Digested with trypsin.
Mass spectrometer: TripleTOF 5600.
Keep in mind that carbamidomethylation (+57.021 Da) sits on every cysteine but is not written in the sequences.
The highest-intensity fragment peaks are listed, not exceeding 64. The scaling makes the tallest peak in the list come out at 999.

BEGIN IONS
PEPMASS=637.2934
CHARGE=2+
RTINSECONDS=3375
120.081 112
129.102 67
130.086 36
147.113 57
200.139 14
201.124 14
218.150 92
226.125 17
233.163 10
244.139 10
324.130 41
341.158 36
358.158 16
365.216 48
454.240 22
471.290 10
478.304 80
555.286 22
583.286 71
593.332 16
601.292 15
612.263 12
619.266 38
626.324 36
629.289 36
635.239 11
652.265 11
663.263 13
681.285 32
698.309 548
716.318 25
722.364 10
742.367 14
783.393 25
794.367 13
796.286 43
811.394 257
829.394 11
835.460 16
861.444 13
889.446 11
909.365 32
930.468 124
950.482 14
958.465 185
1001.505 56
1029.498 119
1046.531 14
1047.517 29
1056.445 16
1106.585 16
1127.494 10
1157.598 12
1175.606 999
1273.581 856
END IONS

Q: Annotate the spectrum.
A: imm F at 120.081, y1-H2O at 129.102, y1-NH3 at 130.086, y1 at 147.113, y2-H2O at 200.139, y2-NH3 at 201.124, y2 at 218.150, b3-H3PO4 at 341.158, internal-DLE at 358.158, y3 at 365.216, b4-H3PO4 at 454.240, y4 at 478.304, b5-H3PO4 at 583.286, y5 at 593.332, b6-H3PO4 at 698.309, y6 at 722.364, b6 at 796.286, b7-H3PO4 at 811.394, y7 at 835.460, b7 at 909.365, y8 at 950.482, b8-H3PO4 at 958.465, b9-H3PO4 at 1029.498, b8 at 1056.445, y9 at 1106.585, b9 at 1127.494, p at 1273.581

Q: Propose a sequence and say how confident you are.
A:
* S(ph)RDLEDLFAK (99%)

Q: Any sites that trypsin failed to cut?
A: Yes: after R2 (1 in all).

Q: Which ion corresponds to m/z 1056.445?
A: Ion: b8. m/z: 1056.445. Corresponds to the first 8 residues (SRDLEDLF), charge 1+.